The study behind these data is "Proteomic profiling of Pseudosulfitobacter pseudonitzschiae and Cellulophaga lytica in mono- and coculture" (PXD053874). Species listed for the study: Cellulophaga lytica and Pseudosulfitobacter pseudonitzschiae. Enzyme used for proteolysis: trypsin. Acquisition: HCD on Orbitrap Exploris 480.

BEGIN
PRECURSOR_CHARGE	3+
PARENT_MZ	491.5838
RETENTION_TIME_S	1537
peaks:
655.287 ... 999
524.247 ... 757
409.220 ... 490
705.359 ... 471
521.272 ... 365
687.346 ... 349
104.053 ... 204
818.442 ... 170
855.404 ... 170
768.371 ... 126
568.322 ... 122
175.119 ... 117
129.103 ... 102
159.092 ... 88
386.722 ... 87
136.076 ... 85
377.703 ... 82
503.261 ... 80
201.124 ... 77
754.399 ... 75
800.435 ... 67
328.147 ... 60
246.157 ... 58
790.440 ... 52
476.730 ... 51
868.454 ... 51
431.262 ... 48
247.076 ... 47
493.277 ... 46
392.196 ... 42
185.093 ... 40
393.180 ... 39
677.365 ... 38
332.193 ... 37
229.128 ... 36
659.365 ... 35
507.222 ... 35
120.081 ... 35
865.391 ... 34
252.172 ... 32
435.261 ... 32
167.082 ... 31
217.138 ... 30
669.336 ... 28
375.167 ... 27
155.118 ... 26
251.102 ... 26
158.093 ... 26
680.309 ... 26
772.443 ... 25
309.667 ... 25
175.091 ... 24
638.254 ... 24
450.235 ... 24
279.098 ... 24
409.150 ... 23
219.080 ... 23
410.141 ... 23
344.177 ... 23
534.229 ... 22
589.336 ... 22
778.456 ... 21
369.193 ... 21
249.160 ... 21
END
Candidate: KYGTAPSIMDYAR (prob. 0.90)
Monoisotopic mass: 1471.7129 Da
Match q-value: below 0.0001
Peak annotations: 175.119 (y1), 246.157 (y2), 409.220 (y3), 524.247 (y4), 655.287 (y5), 328.147 (y5^2), 768.371 (y6), 855.404 (y7), 476.730 (y8^2), 450.235 (b4), 521.272 (b5), 309.667 (b6^2), 705.359 (b7), 818.442 (b8), 158.093 (y1-17), 229.128 (y2-17), 392.196 (y3-17), 507.222 (y4-17), 638.254 (y5-17), 503.261 (b5-18), 687.346 (b7-18), 344.177 (b7-18^2), 800.435 (b8-18), 493.277 (a5), 677.365 (a7), 167.082 (int(PS-18)), 185.093 (int(PS)), 201.124 (int(SI)), 219.080 (int(MD-28)), 247.076 (int(MD)), 251.102 (int(DY-28)), 279.098 (int(DY)), 393.180 (int(YGTA)), 410.141 (int(MDY)), 104.053 (imm M), 136.076 (imm Y)